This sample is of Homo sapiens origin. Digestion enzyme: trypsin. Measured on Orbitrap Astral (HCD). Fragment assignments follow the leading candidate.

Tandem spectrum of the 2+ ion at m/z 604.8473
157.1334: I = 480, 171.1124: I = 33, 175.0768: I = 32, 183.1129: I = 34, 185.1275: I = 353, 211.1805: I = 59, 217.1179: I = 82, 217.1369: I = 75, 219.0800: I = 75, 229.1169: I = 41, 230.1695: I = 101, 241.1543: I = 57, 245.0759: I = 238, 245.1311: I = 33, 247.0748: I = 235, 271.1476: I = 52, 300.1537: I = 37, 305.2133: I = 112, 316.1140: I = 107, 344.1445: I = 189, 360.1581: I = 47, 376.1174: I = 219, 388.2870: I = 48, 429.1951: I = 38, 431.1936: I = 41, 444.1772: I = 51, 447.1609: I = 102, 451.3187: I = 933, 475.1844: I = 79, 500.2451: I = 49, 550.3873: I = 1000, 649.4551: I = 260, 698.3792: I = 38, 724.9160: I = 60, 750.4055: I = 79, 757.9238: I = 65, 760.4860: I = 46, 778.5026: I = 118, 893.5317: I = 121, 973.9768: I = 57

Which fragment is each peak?
y(1) +K(tmtpro) = 451.3187; y(2) +V = 550.3873; y(3) +V = 649.4551; y(4) +E = 778.5026; y(5) +D = 893.5317; b(2) +AL = 185.1275; b(4) +MD = 431.1936; y(4)-H2O = 760.4860; a(2) = 157.1334; internal LM-CO = 217.1369; internal MD-CO = 219.0800; internal EV = 229.1169; internal DE = 245.0759; internal LM = 245.1311; internal MD = 247.0748; internal DEV = 344.1445; internal LMD = 360.1581; internal MDE = 376.1174; internal MDEV = 475.1844; whole tag = 305.2133

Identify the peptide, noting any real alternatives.
ALMDEVVK(tmtpro) - near certain, 99%

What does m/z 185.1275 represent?
Peak at m/z 185.1275, assigned b(2): the first 2 residues (AL), charge 1+.

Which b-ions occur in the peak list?
b2 and b4.